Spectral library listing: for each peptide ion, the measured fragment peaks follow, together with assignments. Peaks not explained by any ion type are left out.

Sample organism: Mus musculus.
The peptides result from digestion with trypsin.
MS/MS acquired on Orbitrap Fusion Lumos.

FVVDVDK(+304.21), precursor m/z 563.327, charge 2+
120.080   56.0 [Imm-F]
171.149   3.9 [VV-CO internal]
187.107   14.1 [VD-CO internal]
199.144   2.3 [VV internal]
215.102   16.2 [VD internal]
219.149   100.0 [a2]
247.144   52.7 [b2]
305.214   15.7 [cleaved tag]
314.170   9.2 [VVD internal]
330.129   1.6 [DVD internal]
346.212   2.2 [b3]
451.319   62.9 [y1]
461.239   6.7 [b4]
566.346   62.9 [y2]
665.414   27.9 [y3]
762.430   2.4 [y4-H2O]
780.441   35.5 [y4]
879.508   18.7 [y5]
Chance of being right: 95%

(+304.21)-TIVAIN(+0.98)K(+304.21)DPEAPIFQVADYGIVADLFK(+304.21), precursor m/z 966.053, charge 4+
120.080   10.8 [Imm-F]
136.075   10.0 [Imm-Y]
183.148   7.3 [PI-CO internal]
211.143   8.8 [PI internal]
276.133   7.6 [FQ internal]
286.139   3.6 [VAD internal]
298.139   3.1 [PEA internal]
305.213   9.3 [cleaved tag]
358.211   3.5 [PIF internal]
406.261   4.9 [b1]
451.319   41.2 [y1]
486.270   9.1 [PIFQ internal]
519.344   8.8 [b2]
548.335   2.6 [N(+0.98)K(+304.21) internal]
598.387   32.2 [y2]
618.413   13.5 [b3]
663.361   2.9 [N(+0.98)K(+304.21)D internal]
689.450   18.6 [b4]
711.471   10.9 [y3]
802.533   13.3 [b5]
826.496   14.0 [y4]
897.534   15.4 [y5]
917.559   8.4 [b6]
996.600   11.9 [y6]
1166.706   2.7 [y8]
1349.860   15.0 [b7]
1446.872   4.6 [b8-H2O]
1464.887   72.1 [b8]
1690.982   35.9 [b10]
1734.022   9.6 [a11]
1744.011   3.5 [b11-H2O]
1762.019   100.0 [b11]
1859.074   5.1 [b12]
1944.157   5.3 [a13]
1972.156   35.2 [b13]
2119.224   14.2 [b14]
2247.281   15.9 [b15]
2346.348   9.3 [b16]
Chance of being right: 99%

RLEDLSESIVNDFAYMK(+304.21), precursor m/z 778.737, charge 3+
120.080   43.0 [Imm-F]
136.075   36.4 [Imm-Y]
201.123   5.0 [LS internal]
214.118   5.9 [VN internal]
219.112   8.3 [FA internal]
229.118   4.9 [DL internal]
230.076   8.5 [ND internal]
235.107   9.4 [AY internal]
305.213   29.4 [cleaved tag]
329.145   10.2 [VND internal]
377.144   7.0 [NDF internal]
399.234   4.4 [b3]
451.319   100.0 [y1]
456.723   7.1 [b8-H2O++]
497.233   4.2 [b4-NH3]
514.261   28.1 [b4]
582.359   42.7 [y2]
627.344   16.0 [b5]
696.365   5.2 [b6-H2O]
714.376   8.6 [b6]
745.422   31.8 [y3]
815.424   4.7 [a7]
816.458   12.6 [y4]
843.418   20.9 [b7]
902.454   8.1 [y13-NH3++]
912.439   43.0 [b8-H2O]
930.450   39.6 [b8]
1015.537   37.0 [a9]
1025.521   5.6 [b9-H2O]
1043.533   49.3 [b9]
1114.606   15.0 [a10]
1142.600   14.8 [b10]
1256.646   4.7 [b11]
1354.643   7.2 [b12-NH3]
1371.669   40.5 [b12]
Chance of being right: 99%

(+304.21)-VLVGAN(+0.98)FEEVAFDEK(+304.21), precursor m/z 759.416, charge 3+
120.080   64.5 [Imm-F]
305.213   46.7 [cleaved tag]
392.144   12.4 [N(+0.98)FE internal]
404.282   59.3 [b1]
451.319   90.7 [y1]
517.365   76.0 [b2]
562.351   16.0 [y2-H2O]
580.361   48.2 [y2]
616.434   98.0 [b3]
673.455   67.8 [b4]
695.387   51.4 [y3]
744.492   100.0 [b5]
842.456   35.1 [y4]
859.518   63.4 [b6]
913.492   30.3 [y5]
978.592   15.5 [a7]
1006.588   35.7 [b7]
1135.628   13.5 [b8]
1264.670   23.0 [b9]
Chance of being right: 99%